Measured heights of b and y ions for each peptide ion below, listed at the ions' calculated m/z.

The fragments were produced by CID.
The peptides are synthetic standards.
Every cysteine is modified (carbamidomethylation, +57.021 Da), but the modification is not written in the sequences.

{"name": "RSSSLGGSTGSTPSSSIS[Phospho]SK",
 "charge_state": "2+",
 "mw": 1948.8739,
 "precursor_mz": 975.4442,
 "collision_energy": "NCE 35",
 "mzs": [331.172, 401.143, 418.204, 445.720, 514.227, 530.732, 531.289, 559.242, 588.310, 601.259, 609.766, 631.802, 645.331, 653.282, 675.318, 681.793, 688.291, 710.304, 732.363, 766.846, 775.323, 810.362, 833.411, 853.878, 858.875, 872.376, 890.433, 897.394, 902.391, 977.465, 1060.456, 1078.512, 1117.477, 1175.565, 1218.525, 1262.597, 1305.557, 1349.629, 1362.578, 1419.600, 1436.661, 1532.684, 1549.745, 1619.716, 1706.748, 1716.744, 1803.776],
 "intensities": [30, 100, 50, 10, 70, 50, 160, 20, 110, 80, 20, 30, 130, 60, 40, 90, 110, 90, 240, 100, 260, 140, 200, 150, 60, 549, 220, 30, 280, 20, 240, 999, 110, 40, 50, 150, 40, 140, 30, 70, 150, 20, 170, 80, 70, 20, 10],
 "assignment": ["b3", "y3", "b4", "b10^2+", "y4", "y10^2+", "b5", "y11^2+", "b6", "y5", "y12^2+", "b14^2+", "b7", "y13^2+", "b15^2+", "y14^2+", "y6", "y15^2+", "b8", "y16^2+", "y7", "y17^2+", "b9", "y18^2+", "b18^2+", "y8", "b10", "y19^2+", "b19^2+", "b11", "y10", "b12", "y11", "b13", "y12", "b14", "y13", "b15", "y14", "y15", "b16", "y16", "b17", "y17", "y18", "b18", "b19"]}

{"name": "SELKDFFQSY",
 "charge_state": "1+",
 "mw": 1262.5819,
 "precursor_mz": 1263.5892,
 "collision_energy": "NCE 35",
 "mzs": [458.261, 544.240, 573.288, 691.309, 720.356, 806.336, 867.425, 934.430, 995.483, 1047.515, 1082.515, 1176.557],
 "intensities": [50, 10, 320, 30, 460, 30, 699, 310, 769, 999, 729, 10],
 "assignment": ["b4", "y4", "b5", "y5", "b6", "y6", "b7", "y7", "b8", "y8", "b9", "y9"]}

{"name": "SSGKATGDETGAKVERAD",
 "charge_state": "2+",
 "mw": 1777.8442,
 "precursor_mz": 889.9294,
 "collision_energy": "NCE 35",
 "mzs": [360.188, 361.183, 417.185, 431.225, 473.751, 490.226, 532.273, 589.294, 595.786, 624.297, 674.821, 704.321, 710.339, 717.389, 774.387, 787.892, 788.426, 802.897, 823.411, 833.364, 845.448, 846.413, 934.411, 946.495, 991.433, 1062.470, 1075.538, 1190.565, 1247.586, 1289.633, 1348.634, 1418.676, 1419.671],
 "intensities": [60, 170, 20, 160, 20, 250, 120, 420, 30, 20, 30, 579, 280, 200, 210, 350, 20, 140, 739, 999, 579, 20, 100, 370, 60, 80, 909, 460, 539, 90, 599, 160, 519],
 "assignment": ["b4", "y3", "b9^2+", "b5", "y9^2+", "y4", "b6", "y5", "y11^2+", "y12^2+", "y13^2+", "b8", "y14^2+", "y6", "y15^2+", "b16^2+", "y7", "y16^2+", "b17^2+", "b9", "y8", "y17^2+", "b10", "y9", "b11", "b12", "y10", "y11", "y12", "b14", "y13", "b15", "y14"]}

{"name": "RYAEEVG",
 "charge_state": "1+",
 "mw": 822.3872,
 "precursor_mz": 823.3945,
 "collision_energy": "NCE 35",
 "mzs": [320.172, 391.209, 504.230, 520.251, 649.294, 667.293, 748.362],
 "intensities": [80, 80, 30, 390, 999, 50, 250],
 "assignment": ["b2", "b3", "y5", "b4", "b5", "y6", "b6"]}

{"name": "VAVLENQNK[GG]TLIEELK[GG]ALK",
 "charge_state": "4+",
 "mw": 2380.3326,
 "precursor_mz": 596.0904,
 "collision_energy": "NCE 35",
 "mzs": [270.181, 331.234, 472.774, 529.316, 543.317, 555.799, 573.372, 624.018, 636.382, 667.032, 686.456, 704.727, 708.055, 719.407, 737.750, 757.451, 761.429, 783.928, 814.473, 815.499, 848.449, 935.523, 944.541, 1000.045],
 "intensities": [10, 20, 10, 10, 10, 20, 40, 20, 20, 40, 20, 270, 20, 20, 999, 10, 360, 20, 10, 30, 10, 10, 20, 10],
 "assignment": ["b3", "y3", "y7^2+", "y8^2+", "y12^3+", "b9^2+", "y4", "y14^3+", "y10^2+", "y15^3+", "y5", "y16^3+", "b17^3+", "b12^2+", "y17^3+", "y11^2+", "y18^3+", "b13^2+", "y12^2+", "y6", "b14^2+", "y14^2+", "y7", "y15^2+"]}

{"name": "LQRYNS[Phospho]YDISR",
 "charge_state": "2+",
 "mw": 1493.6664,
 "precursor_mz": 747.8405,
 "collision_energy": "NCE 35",
 "mzs": [242.150, 262.151, 327.166, 338.182, 375.235, 398.251, 410.665, 490.262, 503.213, 549.219, 560.727, 561.314, 617.269, 627.269, 653.325, 675.357, 691.298, 820.324, 842.356, 934.367, 1005.419, 1097.430, 1120.446, 1233.530, 1253.531, 1320.562],
 "intensities": [30, 180, 30, 20, 999, 310, 40, 220, 130, 20, 220, 280, 40, 689, 919, 280, 440, 80, 30, 40, 40, 90, 519, 150, 20, 10],
 "assignment": ["b2", "y2", "y5^2+", "b5^2+", "y3", "b3", "y6^2+", "y4", "b7^2+", "y8^2+", "b8^2+", "b4", "b9^2+", "y9^2+", "y5", "b5", "y10^2+", "y6", "b6", "y7", "b7", "y8", "b8", "b9", "y9", "b10"]}

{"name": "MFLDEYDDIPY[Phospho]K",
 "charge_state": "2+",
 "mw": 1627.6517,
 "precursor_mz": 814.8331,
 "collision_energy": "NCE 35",
 "mzs": [279.116, 390.142, 392.200, 487.195, 497.202, 507.227, 561.723, 600.279, 619.237, 636.270, 675.779, 715.306, 749.313, 799.333, 830.333, 914.360, 993.396, 1029.387, 1122.439, 1142.471, 1237.466, 1239.524, 1350.550, 1482.553],
 "intensities": [30, 70, 50, 909, 20, 30, 10, 130, 30, 60, 110, 999, 100, 230, 100, 70, 170, 120, 90, 579, 190, 20, 100, 20],
 "assignment": ["b2", "y2", "b3", "y3", "y7^2+", "b4", "y8^2+", "y4", "y9^2+", "b5", "y10^2+", "y5", "y11^2+", "b6", "y6", "b7", "y7", "b8", "y8", "b9", "y9", "b10", "y10", "b11"]}

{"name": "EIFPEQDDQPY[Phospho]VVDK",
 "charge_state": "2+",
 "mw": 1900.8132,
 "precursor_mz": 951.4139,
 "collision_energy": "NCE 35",
 "mzs": [361.208, 390.202, 460.277, 616.298, 643.769, 708.290, 744.356, 756.816, 800.359, 830.351, 859.383, 886.893, 928.418, 974.410, 1043.444, 1102.469, 1158.471, 1286.530, 1442.551, 1512.625, 1541.620, 1640.688, 1755.715],
 "intensities": [20, 10, 30, 10, 10, 10, 20, 999, 190, 420, 30, 20, 80, 10, 60, 50, 70, 10, 20, 80, 20, 20, 20],
 "assignment": ["y3", "b3", "y4", "b5", "y10^2+", "y11^2+", "b6", "y12^2+", "y6", "y13^2+", "b7", "y14^2+", "y7", "b8", "y8", "b9", "y9", "y10", "b11", "y12", "b12", "b13", "b14"]}

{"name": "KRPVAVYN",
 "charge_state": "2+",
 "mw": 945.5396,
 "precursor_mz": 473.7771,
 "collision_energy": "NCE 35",
 "mzs": [285.203, 296.124, 326.219, 395.193, 407.750, 466.230, 481.325, 552.362, 651.430, 662.351, 814.493, 818.452],
 "intensities": [140, 683, 70, 88, 964, 35, 70, 193, 999, 210, 561, 53],
 "assignment": ["b2", "y2", "b6^2+", "y3", "b7^2+", "y4", "b4", "b5", "b6", "y6", "b7", "y7"]}

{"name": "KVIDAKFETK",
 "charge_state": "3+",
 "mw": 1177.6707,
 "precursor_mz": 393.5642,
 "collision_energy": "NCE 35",
 "mzs": [147.113, 171.131, 248.160, 262.639, 326.687, 341.255, 362.205, 377.203, 456.282, 466.266, 476.261, 516.790, 524.271, 525.795, 527.319],
 "intensities": [20, 30, 40, 10, 10, 10, 999, 10, 240, 40, 70, 40, 90, 130, 10],
 "assignment": ["y1", "b3^2+", "y2", "y4^2+", "y5^2+", "b3", "y6^2+", "y3", "b4", "b8^2+", "y8^2+", "b9^2+", "y4", "y9^2+", "b5"]}

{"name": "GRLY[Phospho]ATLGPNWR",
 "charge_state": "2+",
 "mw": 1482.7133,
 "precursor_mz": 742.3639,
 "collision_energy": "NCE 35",
 "mzs": [214.130, 327.214, 361.198, 457.746, 475.241, 570.244, 572.294, 579.261, 629.315, 635.803, 641.281, 655.308, 713.853, 843.447, 855.412, 912.434, 914.484, 1009.487, 1123.530, 1157.514, 1270.598, 1309.609],
 "intensities": [30, 60, 120, 10, 40, 100, 490, 40, 999, 40, 200, 60, 160, 330, 400, 500, 250, 20, 300, 240, 440, 190],
 "assignment": ["b2", "b3", "y2", "y8^2+", "y3", "b4", "y4", "y9^2+", "y5", "y10^2+", "b5", "b11^2+", "y11^2+", "y7", "b7", "b8", "y8", "b9", "b10", "y9", "y10", "b11"]}